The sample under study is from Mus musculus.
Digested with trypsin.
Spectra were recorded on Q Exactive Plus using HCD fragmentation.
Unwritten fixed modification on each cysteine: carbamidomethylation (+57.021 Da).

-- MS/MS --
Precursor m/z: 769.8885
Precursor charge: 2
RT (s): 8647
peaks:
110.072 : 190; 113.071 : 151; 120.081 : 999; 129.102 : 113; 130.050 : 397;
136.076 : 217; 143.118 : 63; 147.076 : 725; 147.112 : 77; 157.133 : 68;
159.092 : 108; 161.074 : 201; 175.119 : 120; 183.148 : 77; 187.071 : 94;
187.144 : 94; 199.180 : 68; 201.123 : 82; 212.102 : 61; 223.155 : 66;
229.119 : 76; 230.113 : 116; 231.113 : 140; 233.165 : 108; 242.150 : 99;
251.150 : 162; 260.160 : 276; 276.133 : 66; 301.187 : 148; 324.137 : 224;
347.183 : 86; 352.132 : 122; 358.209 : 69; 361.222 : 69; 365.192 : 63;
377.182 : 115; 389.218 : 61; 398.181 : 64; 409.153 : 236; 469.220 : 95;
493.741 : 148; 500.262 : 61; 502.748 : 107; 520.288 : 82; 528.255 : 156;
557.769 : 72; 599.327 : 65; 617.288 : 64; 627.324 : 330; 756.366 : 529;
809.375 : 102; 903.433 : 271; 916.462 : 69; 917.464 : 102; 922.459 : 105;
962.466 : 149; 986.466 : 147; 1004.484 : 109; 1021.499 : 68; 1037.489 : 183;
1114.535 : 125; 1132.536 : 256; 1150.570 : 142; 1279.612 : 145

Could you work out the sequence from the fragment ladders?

Precursor m/z = 769.8885, charge = 2+, neutral mass = 1537.762 Da.

b series | from N-terminus | start H+ (1.007):
b2 251.150: +250.143 = possibly H + L/I
b3 365.192: +114.042 = N
b4 528.255: +163.063 = Y
b5 627.324: +99.069 = V
b6 756.366: +129.042 = E
b7 903.433: +147.067 = F
b8 1004.484: +101.051 = T
b9 1132.536: +128.052 = Q
b10 1279.612: +147.076 = F
The last b ion falls 241.15 short of MH+ minus water, which corresponds to possibly L/I + Q

These steps get as far as [gap 250.143]NYVEFTQF[gap 241.15], leaving the gaps open.

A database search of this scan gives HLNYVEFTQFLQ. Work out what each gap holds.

HL accounts for the 250.143 gap (calc. 250.143).
LQ accounts for the 241.15 gap (calc. 241.143).
Whole peptide: calculated 1537.757 Da, measured 1537.762.

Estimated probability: 0.99
Peak assignments: immonium F at 120.081 | y1+ at 147.076 | b6+ at 756.366 | y1-NH3+ at 130.050 | b5+ at 627.324 | y2+ at 260.160 | b7+ at 903.433 | b9+ at 1132.536 | immonium Y at 136.076 | immonium H at 110.072 | b2+ at 251.150 | b4+ at 528.255 | b8-H2O++ at 493.741 | b8-H2O+ at 986.466 | b10+ at 1279.612 | b9-H2O+ at 1114.535 | TQ internal at 230.113 | NYV internal at 377.182 | b8+ at 1004.484 | b8++ at 502.748 | y2-H2O+ at 242.150 | b3-H2O+ at 347.183 | VE-CO internal at 201.123 | VE internal at 229.119 | b9-H2O++ at 557.769 | a2+ at 223.155 | QF internal at 276.133 | a5+ at 599.327 | b3+ at 365.192 | TQ-H2O internal at 212.102 | y3-H2O+ at 389.218 | a4+ at 500.262